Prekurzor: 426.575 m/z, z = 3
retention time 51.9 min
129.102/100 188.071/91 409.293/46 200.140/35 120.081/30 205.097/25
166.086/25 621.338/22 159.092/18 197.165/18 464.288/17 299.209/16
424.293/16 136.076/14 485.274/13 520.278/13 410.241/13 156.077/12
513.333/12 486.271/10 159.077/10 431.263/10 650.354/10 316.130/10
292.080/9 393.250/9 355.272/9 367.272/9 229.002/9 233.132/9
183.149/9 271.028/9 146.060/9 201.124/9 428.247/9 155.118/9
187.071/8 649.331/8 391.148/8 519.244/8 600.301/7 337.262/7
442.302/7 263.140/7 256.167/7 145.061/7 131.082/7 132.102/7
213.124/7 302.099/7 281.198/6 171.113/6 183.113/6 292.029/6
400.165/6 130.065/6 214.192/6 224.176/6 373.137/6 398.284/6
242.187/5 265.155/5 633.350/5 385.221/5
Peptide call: KILSAN[+0.9840]GEAKVF [secure, 98%]
Modified residues: deamidation on N6
Elemental formula: C58H96N14O18
Calculated monoisotopic mass: 1276.7027 Da
Share of listed intensity explained: 18%
Protein match: Plasma membrane calcium-transporting ATPase 1 (ATP2B1, P20020)
Location: 613-624
Organism: Homo sapiens
Neutral mass: 1276.703 Da
Stretches of unproven order: K1-I2, A5-N6, G7-E8
Peak annotations: 166.09 y1+; 265.16 y2+; 393.25 y3+; 464.29 y4+; 650.35 y6+; 242.19 b2+; 355.27 b3+; 442.30 b4+; 224.18 b2-H2O+; 337.26 b3-H2O+; 424.29 b4-H2O+; 214.19 a2+; 120.08 imm. F

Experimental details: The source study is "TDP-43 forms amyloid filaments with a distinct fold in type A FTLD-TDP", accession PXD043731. Source species: Homo sapiens. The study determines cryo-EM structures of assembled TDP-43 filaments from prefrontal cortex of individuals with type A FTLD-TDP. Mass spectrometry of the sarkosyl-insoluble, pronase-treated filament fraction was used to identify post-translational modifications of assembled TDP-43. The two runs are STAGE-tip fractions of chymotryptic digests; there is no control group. Protease used: chymotrypsin. Acquisition details: instrument Orbitrap Eclipse, fragmentation HCD.